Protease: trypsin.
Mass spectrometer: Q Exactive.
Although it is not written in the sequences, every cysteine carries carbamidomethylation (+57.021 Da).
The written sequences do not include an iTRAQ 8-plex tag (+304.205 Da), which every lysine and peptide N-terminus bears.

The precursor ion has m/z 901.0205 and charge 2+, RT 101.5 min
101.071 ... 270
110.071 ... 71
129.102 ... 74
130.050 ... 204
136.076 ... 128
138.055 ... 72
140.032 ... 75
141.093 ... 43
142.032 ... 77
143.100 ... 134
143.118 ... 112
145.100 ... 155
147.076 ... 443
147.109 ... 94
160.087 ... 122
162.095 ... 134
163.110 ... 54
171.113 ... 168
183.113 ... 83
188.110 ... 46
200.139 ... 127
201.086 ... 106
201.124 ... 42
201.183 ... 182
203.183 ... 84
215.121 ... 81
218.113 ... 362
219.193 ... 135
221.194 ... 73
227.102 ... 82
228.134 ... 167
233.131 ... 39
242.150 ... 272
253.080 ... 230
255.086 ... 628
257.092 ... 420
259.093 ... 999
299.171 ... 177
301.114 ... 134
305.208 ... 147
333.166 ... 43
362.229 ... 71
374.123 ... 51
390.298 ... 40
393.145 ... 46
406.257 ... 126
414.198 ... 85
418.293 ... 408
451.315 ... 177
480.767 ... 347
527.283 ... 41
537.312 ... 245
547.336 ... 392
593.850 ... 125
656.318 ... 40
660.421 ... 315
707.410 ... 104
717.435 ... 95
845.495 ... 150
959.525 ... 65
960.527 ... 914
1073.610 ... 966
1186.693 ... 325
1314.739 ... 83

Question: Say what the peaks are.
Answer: 147.08: y1 +Q | 218.11: y2 +A | 418.29: b1 +L | 547.34: b2 +E | 660.42: b3 +I | 717.44: b4 +G | 845.50: b5 +Q | 960.53: b6 +D | 1073.61: b7 +L | 1186.69: b8 +I | 1314.74: b9 +Q | 130.05: y1-NH3 | 201.09: y2-NH3 | 299.17: y3-H2O | 390.30: a1 | 242.15: int AVA | 301.11: int GQD | 414.20: int IGQD | 101.07: Q immonium

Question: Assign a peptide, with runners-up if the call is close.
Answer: LEIGQDLIQVAVAQ
Probability correct: 0.99

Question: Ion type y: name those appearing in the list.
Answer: y1 and y2.

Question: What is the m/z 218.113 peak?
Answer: The ion y2 accounts for m/z 218.113: the last 2 residues (AQ), charge 1+.

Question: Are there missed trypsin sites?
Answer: None.